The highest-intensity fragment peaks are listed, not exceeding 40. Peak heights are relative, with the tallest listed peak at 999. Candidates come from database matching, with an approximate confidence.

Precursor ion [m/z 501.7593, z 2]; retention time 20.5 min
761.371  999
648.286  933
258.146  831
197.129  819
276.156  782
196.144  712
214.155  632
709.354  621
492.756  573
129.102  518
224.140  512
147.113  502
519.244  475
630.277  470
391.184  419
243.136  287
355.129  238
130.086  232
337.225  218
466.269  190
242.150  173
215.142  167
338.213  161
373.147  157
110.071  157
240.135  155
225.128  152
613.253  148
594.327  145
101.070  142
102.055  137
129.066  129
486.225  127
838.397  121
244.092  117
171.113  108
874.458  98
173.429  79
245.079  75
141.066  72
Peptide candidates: {"QLLEQDEK": "secure, 99%"}
Mods: none | Molecular formula: C42H71N11O17 | Monoisotopic mass: 1001.5029 Da | Matched intensity: 80% | Cleavages seen: 7 of 7 | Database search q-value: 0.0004 | Source protein: UDP-N-acetylglucosamine 4,6-dehydratase (pseB, D5RFG3) | Position in protein: 188-195 | Protein's organism: Fusobacterium nucleatum | Order taken from the database: none
Peak identities:
y6: 761.371
y5: 648.286
y2-H2O: 258.146
y2: 276.156
a2: 214.155
b6-H2O: 709.354
precursor-H2O²⁺: 492.756
y1-H2O: 129.102
b2-H2O: 224.140
y1: 147.113
y4: 519.244
y5-H2O: 630.277
y3: 391.184
internal LE: 243.136
y1-NH3: 130.086
b3-H2O: 337.225
b4-H2O: 466.269
b2: 242.150
internal LE-CO: 215.142
b3-NH3: 338.213
b2-NH3: 225.128
b5-H2O: 594.327
a1: 101.070
immonium E: 102.055
internal LEQD: 486.225
b7-H2O: 838.397
internal QD: 244.092
y7: 874.458
internal DE: 245.079

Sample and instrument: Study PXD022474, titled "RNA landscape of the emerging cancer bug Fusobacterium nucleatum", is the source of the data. The sample derives from Fusobacterium nucleatum subsp. nucleatum ATCC 23726. The proteins underwent trypsin digestion. The spectra come from Orbitrap Fusion, and fragmentation was by HCD.